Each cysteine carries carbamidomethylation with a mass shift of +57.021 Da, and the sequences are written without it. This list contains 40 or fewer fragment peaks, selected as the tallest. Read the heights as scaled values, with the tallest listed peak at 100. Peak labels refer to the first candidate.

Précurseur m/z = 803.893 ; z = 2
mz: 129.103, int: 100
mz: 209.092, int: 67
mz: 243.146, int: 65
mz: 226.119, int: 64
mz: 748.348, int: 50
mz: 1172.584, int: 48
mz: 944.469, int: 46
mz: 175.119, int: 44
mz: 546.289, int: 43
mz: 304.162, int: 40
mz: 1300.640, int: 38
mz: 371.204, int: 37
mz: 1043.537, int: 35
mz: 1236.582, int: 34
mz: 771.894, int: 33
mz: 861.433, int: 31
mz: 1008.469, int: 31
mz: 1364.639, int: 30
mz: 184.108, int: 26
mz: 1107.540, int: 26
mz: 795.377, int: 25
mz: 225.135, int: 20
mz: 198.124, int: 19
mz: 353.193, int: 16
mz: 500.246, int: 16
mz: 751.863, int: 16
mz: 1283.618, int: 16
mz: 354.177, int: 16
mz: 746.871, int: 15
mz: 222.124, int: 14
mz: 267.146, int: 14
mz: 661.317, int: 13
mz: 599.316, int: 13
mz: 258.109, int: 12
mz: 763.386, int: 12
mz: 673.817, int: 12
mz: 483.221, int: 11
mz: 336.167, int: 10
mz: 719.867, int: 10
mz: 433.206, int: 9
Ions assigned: b2 at 243.15, b2-NH3 at 226.12, y6 at 748.35, y10-CH4SO at 1172.58, y8-CH4SO at 944.47, y1 at 175.12, y4 at 546.29, y2 at 304.16, y11-CH4SO at 1300.64, b3 at 371.20, y9-CH4SO at 1043.54, y10 at 1236.58, precursor-CH4SO++ at 771.89, y7 at 861.43, y8 at 1008.47, y11 at 1364.64, y9 at 1107.54, precursor-NH3++ at 795.38, b2-H2O at 225.14, b3-H2O at 353.19, b4 at 500.25, b3-NH3 at 354.18, y12++ at 746.87, y5 at 661.32, b5 at 599.32, internal-QE at 258.11, y11-H2O++ at 673.82, b4-NH3 at 483.22, y3 at 433.21
Peptide call: NKQEVM[+15.9949]ISDLEER (firm, 99%)
Modified residues: oxidation on M6
Monoisotopic mass: 1605.7668 Da
Matched intensity: 74%
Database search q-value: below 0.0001
From protein: Myosin-10 (MYH10, P35580)
Order not fixed by the main ion series: none

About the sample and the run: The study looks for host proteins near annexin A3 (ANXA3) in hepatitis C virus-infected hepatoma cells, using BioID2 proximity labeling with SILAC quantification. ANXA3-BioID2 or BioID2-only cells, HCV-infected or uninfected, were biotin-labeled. The sample: organism: Homo sapiens; hepatitis C virus; strain: Huh7.5; material: cell lysate streptavidin pull-down; extract: biotinylated proteins, streptavidin enrichment, in-gel trypsin digest. The digestion used trypsin. Instrument: Q Exactive, HCD.